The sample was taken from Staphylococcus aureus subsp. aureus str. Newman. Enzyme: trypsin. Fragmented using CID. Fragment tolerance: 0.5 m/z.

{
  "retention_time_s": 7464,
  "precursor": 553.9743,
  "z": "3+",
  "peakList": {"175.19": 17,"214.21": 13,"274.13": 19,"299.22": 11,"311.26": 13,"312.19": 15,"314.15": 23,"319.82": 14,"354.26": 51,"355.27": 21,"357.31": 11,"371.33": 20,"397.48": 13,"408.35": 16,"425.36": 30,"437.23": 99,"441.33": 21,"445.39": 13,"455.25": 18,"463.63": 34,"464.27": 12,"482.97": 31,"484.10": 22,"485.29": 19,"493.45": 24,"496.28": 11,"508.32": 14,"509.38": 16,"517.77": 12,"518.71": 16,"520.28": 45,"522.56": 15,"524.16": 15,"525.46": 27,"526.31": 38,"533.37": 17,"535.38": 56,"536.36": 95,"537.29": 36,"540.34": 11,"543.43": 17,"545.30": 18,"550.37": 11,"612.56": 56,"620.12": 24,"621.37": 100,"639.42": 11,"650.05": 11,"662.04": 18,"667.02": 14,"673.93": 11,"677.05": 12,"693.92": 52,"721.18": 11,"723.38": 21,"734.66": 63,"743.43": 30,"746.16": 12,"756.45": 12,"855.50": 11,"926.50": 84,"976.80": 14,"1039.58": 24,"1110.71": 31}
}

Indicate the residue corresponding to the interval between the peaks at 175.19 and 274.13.
The residue mass of valine (V) is 99.07, which matches the gap of 98.94.

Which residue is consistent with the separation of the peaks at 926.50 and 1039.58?
The separation is 113.08, consistent with leucine or isoleucine (L/I) at residue mass 113.08.

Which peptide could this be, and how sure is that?
AGNAALEEVALALYVR
Match confidence: confident

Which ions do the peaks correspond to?
| m/z | ion |
|---|---|
| 175.19 | y(1) |
| 274.13 | y(2) |
| 311.26 | y(5)(2+) |
| 314.15 | b(4) |
| 437.23 | y(3) |
| 463.63 | b(10)(2+) |
| 520.28 | b(11)(2+) |
| 533.37 | y(4)-17 |
| 550.37 | y(4) |
| 612.56 | b(13)(2+) |
| 621.37 | y(5) |
| 673.93 | y(12)(2+) |
| 693.92 | b(14)(2+) |
| 734.66 | b(15)-18(2+) or y(6) |
| 743.43 | b(15)(2+) |
| 756.45 | b(8) |
| 855.50 | b(9) |
| 926.50 | b(10) |
| 1039.58 | b(11) |
| 1110.71 | b(12) |

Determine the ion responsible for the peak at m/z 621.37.
m/z 621.37 = y(5); the last 5 residues (ALYVR), charge 1+.

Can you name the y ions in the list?
y1, y2, y3, y4, y5 and y12.